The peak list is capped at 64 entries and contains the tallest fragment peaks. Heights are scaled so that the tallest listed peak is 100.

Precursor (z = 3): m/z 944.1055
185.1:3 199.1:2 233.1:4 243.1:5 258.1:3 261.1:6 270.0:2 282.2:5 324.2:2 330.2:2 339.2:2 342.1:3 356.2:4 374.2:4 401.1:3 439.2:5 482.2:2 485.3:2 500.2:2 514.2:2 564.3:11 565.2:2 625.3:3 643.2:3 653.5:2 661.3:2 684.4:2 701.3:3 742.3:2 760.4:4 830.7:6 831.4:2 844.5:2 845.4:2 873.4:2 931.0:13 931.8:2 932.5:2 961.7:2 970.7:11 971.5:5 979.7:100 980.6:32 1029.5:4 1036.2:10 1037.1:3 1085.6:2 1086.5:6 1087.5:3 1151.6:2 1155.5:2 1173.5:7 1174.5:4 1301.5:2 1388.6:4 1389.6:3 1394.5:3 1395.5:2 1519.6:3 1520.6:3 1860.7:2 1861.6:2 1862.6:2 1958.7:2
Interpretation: EMLESAVLPPEDMSQSGPSGSHPQGPR[Label:13C(6)15N(4)]
Posterior probability: 99%
Modified residues: a heavy SILAC label on R27
Formula: C111[13C]6H186N30[15N]4O43S2
Theoretical neutral mass: 2829.2937 Da
Precursor mass error: +0.3 ppm
Protein's organism: Homo sapiens
Identified fragments: 185.1 y1; 233.1 a2; 243.1 b2-H2O; 261.1 b2; 282.2 y2; 339.2 y3; 356.2 b3-H2O; 374.2 b3; 485.3 b4-H2O; 564.3 y5; 565.2 y5 M+1; 643.2 b6-H2O; 661.3 b6; 701.3 y6; 742.3 b7-H2O; 845.4 y8; 873.4 b8; 931.0 y18++; 932.5 y9; 979.7 y19++; 1029.5 y10; 1036.2 y20++; 1085.6 y21++; 1086.5 y11; 1087.5 y11 M+1; 1173.5 y12; 1174.5 y12 M+1; 1301.5 y13; 1388.6 y14; 1389.6 y14 M+1; 1519.6 y15; 1520.6 y15 M+1; 1860.7 y18; 1861.6 y18 M+1

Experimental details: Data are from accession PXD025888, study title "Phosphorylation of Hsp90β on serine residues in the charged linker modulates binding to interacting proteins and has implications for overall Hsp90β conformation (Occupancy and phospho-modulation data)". The sample originates from Homo sapiens. Acquisition instrument: Orbitrap Fusion. The fragment scans are low resolution (about ±0.5 m/z).